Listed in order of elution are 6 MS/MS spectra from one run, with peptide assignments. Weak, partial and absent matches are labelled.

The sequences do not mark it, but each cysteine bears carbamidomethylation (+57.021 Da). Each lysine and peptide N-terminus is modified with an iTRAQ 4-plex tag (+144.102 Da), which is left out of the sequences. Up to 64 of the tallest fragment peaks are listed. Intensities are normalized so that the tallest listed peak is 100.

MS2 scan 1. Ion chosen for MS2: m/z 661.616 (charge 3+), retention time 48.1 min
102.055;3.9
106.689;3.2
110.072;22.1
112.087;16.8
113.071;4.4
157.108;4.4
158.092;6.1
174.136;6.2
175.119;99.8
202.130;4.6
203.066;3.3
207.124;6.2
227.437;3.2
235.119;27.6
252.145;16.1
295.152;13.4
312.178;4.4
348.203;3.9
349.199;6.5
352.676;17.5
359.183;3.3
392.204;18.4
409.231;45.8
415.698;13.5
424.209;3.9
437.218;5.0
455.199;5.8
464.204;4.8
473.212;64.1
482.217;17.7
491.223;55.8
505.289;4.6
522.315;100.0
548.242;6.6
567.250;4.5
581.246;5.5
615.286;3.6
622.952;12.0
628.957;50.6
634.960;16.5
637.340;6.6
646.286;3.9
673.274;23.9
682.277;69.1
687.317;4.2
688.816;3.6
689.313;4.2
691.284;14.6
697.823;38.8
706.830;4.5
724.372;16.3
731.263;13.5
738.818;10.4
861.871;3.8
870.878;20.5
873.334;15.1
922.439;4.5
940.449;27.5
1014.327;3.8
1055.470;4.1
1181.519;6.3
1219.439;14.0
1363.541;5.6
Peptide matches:
  GSSDGRGS(+79.97)DSESDLPHR	0.99
Calculated mass: 1981.8249 Da; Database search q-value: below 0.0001; Species: Mus musculus
What each peak is:
102.055  E immonium
110.072  H immonium
112.087  R-NH3 immonium
157.108  y1-H2O
158.092  y1-NH3
174.136  a1
175.119  y1
202.130  b1
203.066  int. SD
207.124  int. PH-CO
235.119  int. PH
295.152  y2-NH3
312.178  y2
348.203  a3
352.676  b6++
392.204  y3-NH3
409.231  y3
415.698  b8-H3PO4++
473.212  b4-H2O
491.223  b4
505.289  y4-NH3
522.315  y4
548.242  b5
581.246  b11-H3PO4++
628.957  p-H3PO4+++
637.340  y5
682.277  b13-H3PO4++
687.317  b6-NH3
697.823  y13-H3PO4++
724.372  y6
731.263  b13++
738.818  b14-H3PO4++
922.439  y8-H2O
940.449  y8
1055.470  y9
1181.519  y11-H3PO4
1363.541  b13-H3PO4

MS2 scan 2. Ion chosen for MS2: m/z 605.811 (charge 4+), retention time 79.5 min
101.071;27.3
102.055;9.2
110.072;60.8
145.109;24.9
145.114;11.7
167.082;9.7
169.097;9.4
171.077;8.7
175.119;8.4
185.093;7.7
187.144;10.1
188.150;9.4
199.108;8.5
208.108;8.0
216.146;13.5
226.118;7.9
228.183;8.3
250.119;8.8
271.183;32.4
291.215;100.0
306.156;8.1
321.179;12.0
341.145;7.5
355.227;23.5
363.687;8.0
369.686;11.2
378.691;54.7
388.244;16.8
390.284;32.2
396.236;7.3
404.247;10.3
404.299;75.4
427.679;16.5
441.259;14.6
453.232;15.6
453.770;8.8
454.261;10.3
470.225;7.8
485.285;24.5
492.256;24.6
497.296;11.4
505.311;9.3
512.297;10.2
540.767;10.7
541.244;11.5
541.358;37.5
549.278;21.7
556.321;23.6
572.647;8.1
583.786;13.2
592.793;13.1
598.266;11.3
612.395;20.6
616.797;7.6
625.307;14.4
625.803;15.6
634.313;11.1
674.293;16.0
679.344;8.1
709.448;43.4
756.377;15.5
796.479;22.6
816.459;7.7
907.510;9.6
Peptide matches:
  SRPSS(+79.97)DLNNSTLQSPAHLK	0.55
  SRPS(+79.97)SDLNNSTLQSPAHLK	0.40
Species: Mus musculus
What each peak is (best match):
101.071  Q immonium
110.072  H immonium
145.109  whole tag
167.082  int. PS-H2O
169.097  int. PA
185.093  int. PS
271.183  y3++
291.215  y1
306.156  int. PAH
321.179  b5-H3PO4++
355.227  y5++
378.691  b6-H3PO4++
388.244  b2
404.299  y2
427.679  b6++
453.770  y7-H2O++
454.261  y7-NH3++
492.256  b8-H3PO4++
541.244  b8++
541.358  y3
549.278  b9-H3PO4++
592.793  b10-H3PO4++
598.266  b9++
612.395  y4
709.448  y5
756.377  b6-H3PO4
796.479  y6
907.510  y7-NH3

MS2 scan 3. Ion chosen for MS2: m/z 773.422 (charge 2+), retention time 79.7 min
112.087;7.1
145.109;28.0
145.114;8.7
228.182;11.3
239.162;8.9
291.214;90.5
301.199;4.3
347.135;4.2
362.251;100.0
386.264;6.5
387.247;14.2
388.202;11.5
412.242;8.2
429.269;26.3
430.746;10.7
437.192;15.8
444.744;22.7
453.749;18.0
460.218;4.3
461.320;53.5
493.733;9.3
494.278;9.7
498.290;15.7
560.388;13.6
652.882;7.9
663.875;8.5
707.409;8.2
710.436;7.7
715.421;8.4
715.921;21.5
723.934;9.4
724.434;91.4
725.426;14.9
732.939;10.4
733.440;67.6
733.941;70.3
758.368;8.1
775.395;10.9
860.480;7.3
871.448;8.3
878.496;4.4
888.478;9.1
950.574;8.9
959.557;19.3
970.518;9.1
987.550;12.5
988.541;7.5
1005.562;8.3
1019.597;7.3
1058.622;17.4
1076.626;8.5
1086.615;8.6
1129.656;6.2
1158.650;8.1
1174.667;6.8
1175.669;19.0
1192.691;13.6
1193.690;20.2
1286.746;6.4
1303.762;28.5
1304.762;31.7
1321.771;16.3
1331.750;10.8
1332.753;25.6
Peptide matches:
  QRS(+79.97)YNLVVAK	0.99
Calculated mass: 1544.8320 Da; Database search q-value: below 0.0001; Species: Mus musculus
What each peak is:
112.087  R-NH3 immonium
145.109  whole tag
291.214  y1
362.251  y2
388.202  b5-H3PO4++
412.242  b2-NH3
429.269  b2
437.192  b5++
444.744  b6-H3PO4++
461.320  y3
493.733  b6++
494.278  b7-H3PO4++
498.290  b3-H3PO4
560.388  y4
724.434  p-H3PO4++
775.395  b5-H3PO4
888.478  b6-H3PO4
950.574  y7
987.550  b7-H3PO4
1019.597  y8-H3PO4
1086.615  b8-H3PO4

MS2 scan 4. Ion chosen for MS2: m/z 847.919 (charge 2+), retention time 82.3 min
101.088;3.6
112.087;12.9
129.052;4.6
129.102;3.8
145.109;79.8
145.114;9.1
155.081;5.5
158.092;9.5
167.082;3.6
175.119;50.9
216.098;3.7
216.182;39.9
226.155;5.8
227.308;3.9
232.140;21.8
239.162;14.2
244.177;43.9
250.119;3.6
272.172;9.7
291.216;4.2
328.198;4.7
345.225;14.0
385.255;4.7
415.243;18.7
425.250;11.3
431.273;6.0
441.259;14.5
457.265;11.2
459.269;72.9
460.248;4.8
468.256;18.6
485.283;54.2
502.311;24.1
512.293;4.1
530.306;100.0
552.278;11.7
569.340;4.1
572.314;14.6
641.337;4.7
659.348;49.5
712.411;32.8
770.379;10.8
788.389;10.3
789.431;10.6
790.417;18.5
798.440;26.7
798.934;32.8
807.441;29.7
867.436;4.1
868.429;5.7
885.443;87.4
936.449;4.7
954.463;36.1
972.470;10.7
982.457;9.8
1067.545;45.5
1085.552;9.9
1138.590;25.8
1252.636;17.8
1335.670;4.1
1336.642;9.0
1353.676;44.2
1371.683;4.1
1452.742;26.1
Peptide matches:
  VTNAIS(+79.97)PESSPGVGR	0.99
Calculated mass: 1693.8158 Da; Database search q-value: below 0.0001; Species: Mus musculus
What each peak is:
112.087  R-NH3 immonium
145.109  whole tag
155.081  int. PG
158.092  y1-NH3
175.119  y1
216.098  int. TN
216.182  a1
232.140  y2
244.177  b1
345.225  b2
431.273  a3
441.259  b3-H2O
459.269  b3
468.256  y5-NH3
485.283  y5
502.311  a4
512.293  b4-H2O
530.306  b4
572.314  y6
641.337  y7-H2O
659.348  y7
712.411  b6-H3PO4
770.379  y8-H2O
788.389  y8
798.934  p-H3PO4++
867.436  y9-H2O
885.443  y9
954.463  y10-H3PO4
1067.545  y11-H3PO4
1138.590  y12-H3PO4
1252.636  y13-H3PO4
1353.676  y14-H3PO4

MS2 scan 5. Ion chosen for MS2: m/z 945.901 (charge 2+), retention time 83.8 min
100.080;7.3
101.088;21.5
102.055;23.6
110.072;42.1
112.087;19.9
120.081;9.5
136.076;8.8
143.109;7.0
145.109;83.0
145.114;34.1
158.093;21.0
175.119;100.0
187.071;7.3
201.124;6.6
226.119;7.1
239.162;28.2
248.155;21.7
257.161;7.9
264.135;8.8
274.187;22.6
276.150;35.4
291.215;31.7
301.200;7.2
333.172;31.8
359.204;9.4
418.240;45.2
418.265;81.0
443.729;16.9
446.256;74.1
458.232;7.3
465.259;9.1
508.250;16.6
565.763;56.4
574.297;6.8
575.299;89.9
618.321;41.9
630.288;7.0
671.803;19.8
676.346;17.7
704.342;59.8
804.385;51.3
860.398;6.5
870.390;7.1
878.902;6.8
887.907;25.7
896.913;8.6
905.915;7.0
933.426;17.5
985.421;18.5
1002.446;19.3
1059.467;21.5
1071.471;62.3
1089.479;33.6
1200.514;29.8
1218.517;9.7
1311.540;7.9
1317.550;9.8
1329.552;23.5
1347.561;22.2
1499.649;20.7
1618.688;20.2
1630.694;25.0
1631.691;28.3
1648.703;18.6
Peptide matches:
  MGLEESS(+79.97)EGEAEGSVR	0.95
  MGLEES(+79.97)SEGEAEGSVR	0.05
Calculated mass: 1889.7836 Da; Species: Mus musculus
What each peak is (best match):
102.055  E immonium
112.087  R-NH3 immonium
145.109  whole tag
158.093  y1-NH3
175.119  y1
187.071  int. EG
248.155  a1
257.161  y2-NH3
274.187  y2
276.150  b1
333.172  b2
418.240  y4
418.265  a3
446.256  b3
575.299  b4
618.321  y6
676.346  a5
704.342  b5
804.385  y8
860.398  b7-H3PO4
896.913  p-H3PO4++
933.426  y9
1002.446  y10-H3PO4
1089.479  y11-H3PO4
1218.517  y12-H3PO4
1347.561  y13-H3PO4

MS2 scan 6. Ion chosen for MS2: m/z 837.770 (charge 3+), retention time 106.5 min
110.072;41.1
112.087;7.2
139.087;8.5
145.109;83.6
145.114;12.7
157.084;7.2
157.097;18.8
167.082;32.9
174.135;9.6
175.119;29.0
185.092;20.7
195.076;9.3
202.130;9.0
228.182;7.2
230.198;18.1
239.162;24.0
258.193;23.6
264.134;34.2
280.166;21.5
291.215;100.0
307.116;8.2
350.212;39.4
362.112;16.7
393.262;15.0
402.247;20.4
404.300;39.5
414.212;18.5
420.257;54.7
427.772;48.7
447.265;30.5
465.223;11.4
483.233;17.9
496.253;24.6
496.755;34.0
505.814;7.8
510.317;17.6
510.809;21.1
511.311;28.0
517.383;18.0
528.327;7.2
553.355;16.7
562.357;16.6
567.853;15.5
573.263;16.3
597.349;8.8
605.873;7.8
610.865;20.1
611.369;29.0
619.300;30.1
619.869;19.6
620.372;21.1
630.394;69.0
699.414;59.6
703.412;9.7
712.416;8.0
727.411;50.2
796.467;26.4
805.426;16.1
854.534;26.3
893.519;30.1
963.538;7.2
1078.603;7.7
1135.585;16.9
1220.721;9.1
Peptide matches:
  LSPAKS(+79.97)PSLSPSPPS(+79.97)PIEK	0.95
Calculated mass: 2510.2800 Da; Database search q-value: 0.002; Species: Mus musculus
What each peak is:
145.109  whole tag
230.198  a1
258.193  b1
291.215  y1
350.212  y5-H3PO4++
362.112  int. PPS(+79.97)
393.262  b5++
402.247  y2-H2O
420.257  y2
427.772  b6-H3PO4++
447.265  y7-H3PO4++
496.253  y7++
528.327  int. SPAK
619.869  b10-H3PO4++
620.372  b10-H3PO4++ isotope
630.394  y4
699.414  y5-H3PO4
796.467  y6-H3PO4
854.534  b6-H3PO4
893.519  y7-H3PO4

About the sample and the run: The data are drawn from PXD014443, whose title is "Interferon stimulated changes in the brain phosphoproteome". The sample is from Mus musculus. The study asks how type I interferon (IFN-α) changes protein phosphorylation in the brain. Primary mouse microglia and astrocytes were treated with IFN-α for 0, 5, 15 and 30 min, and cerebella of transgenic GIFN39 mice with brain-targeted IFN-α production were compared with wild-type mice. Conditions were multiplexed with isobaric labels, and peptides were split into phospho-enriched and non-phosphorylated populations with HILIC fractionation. Urea/thiourea lysis, reduction/alkylation, trypsin digestion, 4-plex iTRAQ labelling, phosphopeptide enrichment into single, multi and non-phosphorylated pools, offline HILIC fractionation (10 fractions), DDA on Q Exactive Plus. Recorded for this sample: material: primary astrocytes; extract: singly phosphorylated peptides; fraction: 2. Protease used: trypsin.